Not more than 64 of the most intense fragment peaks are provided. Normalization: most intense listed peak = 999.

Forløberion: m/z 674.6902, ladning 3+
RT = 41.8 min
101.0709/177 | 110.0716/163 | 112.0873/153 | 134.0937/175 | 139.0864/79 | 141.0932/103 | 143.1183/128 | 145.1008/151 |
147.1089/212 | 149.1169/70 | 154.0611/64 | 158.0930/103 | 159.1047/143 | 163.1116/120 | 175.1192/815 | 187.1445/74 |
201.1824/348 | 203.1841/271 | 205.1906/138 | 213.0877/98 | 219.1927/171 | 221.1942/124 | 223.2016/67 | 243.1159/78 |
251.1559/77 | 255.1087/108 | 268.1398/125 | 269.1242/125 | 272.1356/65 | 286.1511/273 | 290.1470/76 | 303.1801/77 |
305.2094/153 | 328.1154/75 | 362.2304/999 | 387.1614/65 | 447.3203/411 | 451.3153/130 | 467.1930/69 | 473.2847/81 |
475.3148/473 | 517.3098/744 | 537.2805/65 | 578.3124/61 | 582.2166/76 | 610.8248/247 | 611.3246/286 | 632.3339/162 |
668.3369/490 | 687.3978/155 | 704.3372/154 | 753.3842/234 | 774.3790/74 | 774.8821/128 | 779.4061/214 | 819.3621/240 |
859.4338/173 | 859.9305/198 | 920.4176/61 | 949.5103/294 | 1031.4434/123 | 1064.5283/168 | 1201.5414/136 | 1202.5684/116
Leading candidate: (itraq8)-GIPDDRDGLFDTIQR
Match probability: 99%
Molecular formula: C80[13C]7H140N25[15N]O29; Order not fixed by the main ion series: P3-D4, G8-L9, T12-I13
Ions assigned:
101.07: Q immonium
112.09: R-NH3 immonium
158.09: y1-NH3+
175.12: y1+
213.09: int. PD
272.14: int. DR
286.15: y2-NH3+
303.18: y2+
328.12: int. PDD
362.23: b1+
387.16: int. DDR
447.32: a2+
475.31: b2+
517.31: y4+
537.28: b7++
610.82: y10++
611.32: y10++ M+1
632.33: y5+
668.34: y11++
687.40: b4+
753.38: b11++
774.38: y13++
774.88: y13++ M+1
779.41: y6+
949.51: y8+
1064.53: y9+

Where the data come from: The sample comes from Capra hircus. Sample conditions: strain: Anhui white goat; material: ovary; itraq mix: prepubertal and pubertal ovaries. enzyme=trypsin. The mass spectrometer was Q Exactive HF.